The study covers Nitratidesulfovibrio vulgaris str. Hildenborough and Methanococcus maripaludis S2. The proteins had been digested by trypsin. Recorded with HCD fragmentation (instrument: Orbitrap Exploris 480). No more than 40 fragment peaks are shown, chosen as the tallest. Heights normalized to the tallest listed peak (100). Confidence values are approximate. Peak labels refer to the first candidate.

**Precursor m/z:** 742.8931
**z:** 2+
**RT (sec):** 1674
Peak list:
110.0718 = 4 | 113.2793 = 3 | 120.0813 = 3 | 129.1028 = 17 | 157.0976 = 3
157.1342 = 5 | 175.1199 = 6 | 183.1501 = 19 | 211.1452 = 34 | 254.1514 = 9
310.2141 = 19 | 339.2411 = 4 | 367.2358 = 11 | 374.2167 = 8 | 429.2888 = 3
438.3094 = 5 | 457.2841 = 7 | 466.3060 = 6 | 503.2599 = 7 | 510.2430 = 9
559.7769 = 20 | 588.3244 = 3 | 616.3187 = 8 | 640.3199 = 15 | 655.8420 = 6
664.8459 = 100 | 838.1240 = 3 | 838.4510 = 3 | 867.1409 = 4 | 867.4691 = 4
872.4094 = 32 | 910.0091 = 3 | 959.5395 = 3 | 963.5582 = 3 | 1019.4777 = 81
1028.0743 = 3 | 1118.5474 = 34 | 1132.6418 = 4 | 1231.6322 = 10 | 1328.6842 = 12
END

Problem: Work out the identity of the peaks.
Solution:
* 664.8459 = y12++
* 1019.4777 = y9
* 1118.5474 = y10
* 211.1452 = int. PL
* 872.4094 = y8
* 559.7769 = y10++
* 310.2141 = int. VPL
* 183.1501 = int. PL-CO
* 129.1028 = a2
* 640.3199 = y6
* 1328.6842 = y12
* 367.2358 = b4
* 1231.6322 = y11
* 254.1514 = b3
* 510.2430 = y9++
* 616.3187 = y11++
* 374.2167 = y4
* 503.2599 = y5
* 457.2841 = int. PLVF
* 466.3060 = b5
* 175.1199 = y1
* 438.3094 = a5
* 110.0718 = imm(H)
* 339.2411 = a4
* 588.3244 = int. PLVFM
* 157.0976 = b2
* 120.0813 = imm(F)

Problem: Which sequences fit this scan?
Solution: GVPLVFMTHEAGAR
Probability correct: 99%

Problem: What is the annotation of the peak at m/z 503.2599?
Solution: At m/z 503.2599: y5, corresponding to the last 5 residues (EAGAR), charge 1+.

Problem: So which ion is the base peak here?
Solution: You are looking at y12++ at m/z 664.8459, which corresponds to the last 12 residues (PLVFMTHEAGAR), charge 2+.

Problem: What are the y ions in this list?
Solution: y1, y4, y5, y6, y8, y9, y10, y11 and y12.